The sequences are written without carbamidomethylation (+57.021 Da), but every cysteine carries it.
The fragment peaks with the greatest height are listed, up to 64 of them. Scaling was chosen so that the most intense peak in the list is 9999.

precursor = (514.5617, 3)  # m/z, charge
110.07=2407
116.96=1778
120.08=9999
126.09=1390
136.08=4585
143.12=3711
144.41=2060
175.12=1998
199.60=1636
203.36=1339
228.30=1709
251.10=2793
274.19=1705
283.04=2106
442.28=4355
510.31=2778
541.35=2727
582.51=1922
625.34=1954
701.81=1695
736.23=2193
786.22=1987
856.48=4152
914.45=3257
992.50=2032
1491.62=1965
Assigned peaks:
- 110.07: imm(H)
- 120.08: imm(F)
- 136.08: imm(Y)
- 175.12: y1
- 274.19: y2
- 510.31: y4
- 625.34: y5
- 914.45: y8
Proposed peptide: DSFDYGTMDHVVR (prob. 90%)
Modified residues: none
Calculated monoisotopic mass: 1540.6616 Da
Mass error: +1.1 ppm
Matched intensity: 41%
Cleavages seen: 5 of 12
Neutral mass: 1540.663 Da
Order not shown by the fragments: D1-Y5, G6-M8, H10-V11

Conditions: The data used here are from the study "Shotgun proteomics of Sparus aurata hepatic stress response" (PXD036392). Source species: Sparus aurata. Sample conditions: material: liver; trial: hypoxia; time: 48 h. The peptides come from proteins digested with trypsin. Measurements were performed with Q Exactive as the instrument.